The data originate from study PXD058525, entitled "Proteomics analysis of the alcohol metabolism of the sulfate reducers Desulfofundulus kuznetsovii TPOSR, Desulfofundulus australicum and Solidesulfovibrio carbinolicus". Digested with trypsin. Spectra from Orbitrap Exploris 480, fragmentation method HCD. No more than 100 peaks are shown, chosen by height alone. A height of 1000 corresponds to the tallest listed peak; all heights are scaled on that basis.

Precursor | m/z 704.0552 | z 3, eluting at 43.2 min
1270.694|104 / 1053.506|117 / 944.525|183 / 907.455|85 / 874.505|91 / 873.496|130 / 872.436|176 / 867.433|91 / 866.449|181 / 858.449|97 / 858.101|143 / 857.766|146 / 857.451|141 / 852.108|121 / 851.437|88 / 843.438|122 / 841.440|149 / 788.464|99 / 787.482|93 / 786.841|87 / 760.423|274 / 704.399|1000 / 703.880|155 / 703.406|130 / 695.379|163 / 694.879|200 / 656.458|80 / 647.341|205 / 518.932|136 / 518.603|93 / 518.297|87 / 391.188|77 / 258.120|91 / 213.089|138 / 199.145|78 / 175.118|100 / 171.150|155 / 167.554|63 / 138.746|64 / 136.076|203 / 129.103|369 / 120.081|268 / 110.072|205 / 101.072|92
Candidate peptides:
- KTAAPGDVTPDIALLEELTR (high, 90%)
Modified residues: none
Monoisotopic mass: 2109.1317 Da
Intensity explained: 19%
Backbone bonds with an ion: 8 of 19
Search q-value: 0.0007
Source protein: Uncharacterized protein (C3Y92_08055, A0A4P6HJX8)
Observed mass: 2109.144 Da
Residues whose order the peaks leave open: K1-T9, P10-D11, E17-T19
Fragment assignments: y1 = 175.118, y4 = 518.297, y5 = 647.341, y6 = 760.423, b9 = 841.440, y7 = 873.496, y7 13C = 874.505, y8 = 944.525, b11 = 1053.506